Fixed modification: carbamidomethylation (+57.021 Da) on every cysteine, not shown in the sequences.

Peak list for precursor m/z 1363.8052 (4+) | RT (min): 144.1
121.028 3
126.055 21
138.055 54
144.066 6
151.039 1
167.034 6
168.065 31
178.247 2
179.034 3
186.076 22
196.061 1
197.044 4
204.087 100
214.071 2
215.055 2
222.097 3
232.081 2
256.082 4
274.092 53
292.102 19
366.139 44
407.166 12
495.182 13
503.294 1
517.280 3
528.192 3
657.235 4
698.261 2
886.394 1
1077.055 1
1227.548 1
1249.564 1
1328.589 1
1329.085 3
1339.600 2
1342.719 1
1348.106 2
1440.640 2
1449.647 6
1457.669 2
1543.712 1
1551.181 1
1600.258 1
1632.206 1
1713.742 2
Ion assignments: none made
ID: unidentified

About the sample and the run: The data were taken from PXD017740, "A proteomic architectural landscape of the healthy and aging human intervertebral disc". In terms of species, the sample is from Homo sapiens. Conditions of this sample: material: intervertebral disc; extract: 4M guanidine hydrochloride extract, tryptic peptides; fraction: high pH reversed-phase fraction 2. Protease for the digest: trypsin. The instrument was Orbitrap Fusion Lumos, and the fragmentation method was HCD.